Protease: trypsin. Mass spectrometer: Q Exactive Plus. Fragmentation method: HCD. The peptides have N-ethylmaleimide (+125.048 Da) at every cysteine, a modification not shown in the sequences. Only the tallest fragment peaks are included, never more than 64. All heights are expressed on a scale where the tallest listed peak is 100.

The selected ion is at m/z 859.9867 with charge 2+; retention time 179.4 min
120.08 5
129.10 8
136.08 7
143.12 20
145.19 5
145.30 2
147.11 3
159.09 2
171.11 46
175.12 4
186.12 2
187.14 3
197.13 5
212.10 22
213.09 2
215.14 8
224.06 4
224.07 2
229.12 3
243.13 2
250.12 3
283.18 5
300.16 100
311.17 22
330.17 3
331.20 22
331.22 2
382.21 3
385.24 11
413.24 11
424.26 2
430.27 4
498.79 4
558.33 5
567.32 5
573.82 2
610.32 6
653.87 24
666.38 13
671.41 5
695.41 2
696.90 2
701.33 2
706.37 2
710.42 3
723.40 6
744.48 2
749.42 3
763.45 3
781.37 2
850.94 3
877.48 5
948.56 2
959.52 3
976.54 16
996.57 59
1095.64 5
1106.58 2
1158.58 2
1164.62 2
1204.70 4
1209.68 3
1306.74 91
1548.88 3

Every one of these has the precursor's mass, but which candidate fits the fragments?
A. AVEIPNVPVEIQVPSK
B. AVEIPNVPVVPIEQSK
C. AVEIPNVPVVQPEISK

A; AVEIPNVPVEIQVPSK. How many b and y ions does each candidate match? 16 for A, 13 for B and 13 for C.

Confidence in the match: very strong, 99%
Peak assignments:
| m/z | ion |
|---|---|
| 129.10 | y1-H2O |
| 143.12 | a2 |
| 147.11 | y1 |
| 171.11 | b2 |
| 197.13 | internal-VP |
| 212.10 | internal-PN |
| 215.14 | internal-EI-CO |
| 229.12 | internal-VE |
| 243.13 | internal-EI |
| 300.16 | b3 |
| 311.17 | internal-PNV |
| 331.20 | y3 |
| 385.24 | a4 |
| 413.24 | b4 |
| 424.26 | internal-IPNV |
| 430.27 | y4 |
| 498.79 | y9++ |
| 558.33 | y5 |
| 567.32 | internal-PVEIQ |
| 653.87 | y12++ |
| 666.38 | internal-PVEIQV |
| 671.41 | y6 |
| 695.41 | a7 |
| 706.37 | b7-NH3 |
| 710.42 | y13++ |
| 723.40 | b7 |
| 996.57 | y9 |
| 1095.64 | y10 |
| 1209.68 | y11 |
| 1306.74 | y12 |